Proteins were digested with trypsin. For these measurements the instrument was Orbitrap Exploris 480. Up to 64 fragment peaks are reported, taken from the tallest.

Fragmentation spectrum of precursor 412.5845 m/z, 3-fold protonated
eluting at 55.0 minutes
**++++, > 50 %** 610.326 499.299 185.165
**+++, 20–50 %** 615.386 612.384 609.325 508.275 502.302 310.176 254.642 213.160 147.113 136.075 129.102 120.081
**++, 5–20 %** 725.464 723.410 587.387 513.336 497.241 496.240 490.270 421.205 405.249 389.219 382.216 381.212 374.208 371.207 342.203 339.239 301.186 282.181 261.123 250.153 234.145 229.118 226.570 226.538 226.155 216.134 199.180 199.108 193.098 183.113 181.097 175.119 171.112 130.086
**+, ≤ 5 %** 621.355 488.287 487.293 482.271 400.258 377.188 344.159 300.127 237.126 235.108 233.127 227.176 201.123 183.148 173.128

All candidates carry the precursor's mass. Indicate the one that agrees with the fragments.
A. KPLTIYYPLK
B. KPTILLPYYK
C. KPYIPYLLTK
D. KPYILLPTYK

Answer: D (KPYILLPTYK). The b and y ions that match come to 3 for A, 4 for B, 4 for C and 9 for D.

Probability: 99%
Fragment matches: 129.102 -> y1-H2O, 130.086 -> y1-NH3, 136.075 -> imm(Y), 147.113 -> y1, 226.155 -> b2, 254.642 -> y4²⁺, 310.176 -> y2, 371.207 -> b3-H2O, 374.208 -> int PYI, 389.219 -> b3, 487.293 -> int PYIL, 490.270 -> y4-H2O, 502.302 -> b4, 508.275 -> y4, 587.387 -> a5, 615.386 -> b5, 621.355 -> y5